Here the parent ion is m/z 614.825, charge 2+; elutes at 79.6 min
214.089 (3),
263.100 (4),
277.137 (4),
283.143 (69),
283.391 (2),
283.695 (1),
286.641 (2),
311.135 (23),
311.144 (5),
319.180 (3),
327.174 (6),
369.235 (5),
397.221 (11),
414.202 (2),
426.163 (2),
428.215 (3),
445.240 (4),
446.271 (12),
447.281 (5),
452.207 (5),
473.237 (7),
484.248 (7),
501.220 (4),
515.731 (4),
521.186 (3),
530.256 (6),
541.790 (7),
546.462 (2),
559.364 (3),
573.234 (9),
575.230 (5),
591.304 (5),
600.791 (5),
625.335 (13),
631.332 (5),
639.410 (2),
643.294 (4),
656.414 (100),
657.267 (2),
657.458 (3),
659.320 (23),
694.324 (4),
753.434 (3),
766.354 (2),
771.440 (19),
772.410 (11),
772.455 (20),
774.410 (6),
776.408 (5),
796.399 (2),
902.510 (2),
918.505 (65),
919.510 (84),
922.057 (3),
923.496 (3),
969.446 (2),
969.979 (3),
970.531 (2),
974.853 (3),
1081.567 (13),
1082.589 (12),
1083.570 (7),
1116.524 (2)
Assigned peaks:
y3	446.271
y4	559.364
y5	656.414
y6	771.440
y7	918.505
y8	1081.567
b2	311.135
b4	573.234
b7	969.446
y6-H2O	753.434
a2	283.143
internal-FD	263.100
internal-PIW	397.221
internal-YFD	426.163
internal-FDPI	473.237
Assignment: FYFDPIWLK, 99%
Modifications: none | Theoretical neutral mass: 1227.6328 Da | Matched intensity: 52% | Backbone bonds with an ion: 7 of 8 | Organism: Flavobacterium johnsoniae | Measured neutral mass: 1227.635 Da | Order taken from the database: L8-K9

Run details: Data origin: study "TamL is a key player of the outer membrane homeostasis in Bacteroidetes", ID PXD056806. Sample origin: Flavobacterium johnsoniae. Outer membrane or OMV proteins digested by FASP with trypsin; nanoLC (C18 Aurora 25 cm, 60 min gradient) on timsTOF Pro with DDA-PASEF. Sample details: medium: CYE medium. Peptides were produced with trypsin as the protease. Tandem mass spectra were obtained on timsTOF Pro.